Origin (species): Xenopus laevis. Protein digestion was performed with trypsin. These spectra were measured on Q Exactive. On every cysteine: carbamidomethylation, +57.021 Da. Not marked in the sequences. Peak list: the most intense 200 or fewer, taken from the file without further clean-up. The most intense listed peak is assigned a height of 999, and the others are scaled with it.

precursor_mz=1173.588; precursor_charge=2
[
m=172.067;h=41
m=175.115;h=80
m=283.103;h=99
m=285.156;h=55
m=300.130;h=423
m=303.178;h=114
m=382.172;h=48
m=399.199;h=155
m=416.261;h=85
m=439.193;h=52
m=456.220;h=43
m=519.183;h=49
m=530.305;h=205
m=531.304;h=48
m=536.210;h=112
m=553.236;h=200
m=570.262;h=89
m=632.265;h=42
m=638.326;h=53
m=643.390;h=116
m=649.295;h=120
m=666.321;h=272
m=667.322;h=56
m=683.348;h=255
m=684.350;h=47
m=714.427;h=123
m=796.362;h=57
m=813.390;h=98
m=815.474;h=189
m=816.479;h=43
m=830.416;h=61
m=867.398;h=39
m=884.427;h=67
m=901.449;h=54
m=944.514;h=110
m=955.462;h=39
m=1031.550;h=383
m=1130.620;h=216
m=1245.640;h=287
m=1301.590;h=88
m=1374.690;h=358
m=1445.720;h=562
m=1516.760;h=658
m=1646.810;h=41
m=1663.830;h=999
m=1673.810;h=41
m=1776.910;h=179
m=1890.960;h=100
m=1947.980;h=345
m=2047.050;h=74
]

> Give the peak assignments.
303.178	y_2
416.261	y_3
530.305	y_4
643.390	y_5
714.427	y_6
815.474	y_7
944.514	y_8
1031.550	y_9
1130.620	y_10
1245.640	y_11
1374.690	y_12
1445.720	y_13
1516.760	y_14
1663.830	y_15
1776.910	y_16
1890.960	y_17
1947.980	y_18
2047.050	y_19
300.130	b_3
399.199	b_4
456.220	b_5
570.262	b_6
683.348	b_7
830.416	b_8
901.449	b_9
1646.810	y_15-NH3
283.103	b_3-NH3
382.172	b_4-NH3
439.193	b_5-NH3
553.236	b_6-NH3
666.321	b_7-NH3
813.390	b_8-NH3
884.427	b_9-NH3
955.462	b_10-NH3
285.156	int. GQV
531.304	y_4 isotope
667.322	b_7-NH3 isotope
684.350	b_7 isotope
816.479	y_7 isotope

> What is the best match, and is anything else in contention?
NGQVGNIFAAEDVSETALNIQR, probability 99%

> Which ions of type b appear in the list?
b3, b4, b5, b6, b7, b8 and b9.

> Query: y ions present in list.
y2, y3, y4, y5, y6, y7, y8, y9, y10, y11, y12, y13, y14, y15, y16, y17, y18 and y19.

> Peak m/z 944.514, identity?
The signal at m/z 944.514 is annotated y_8: the last 8 residues (ETALNIQR), charge 1+.

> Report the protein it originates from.
Vitellogenin B1 (vtg b1, Q7SZF6), residues 113 to 134 (not unique: other genes encoding it, 1).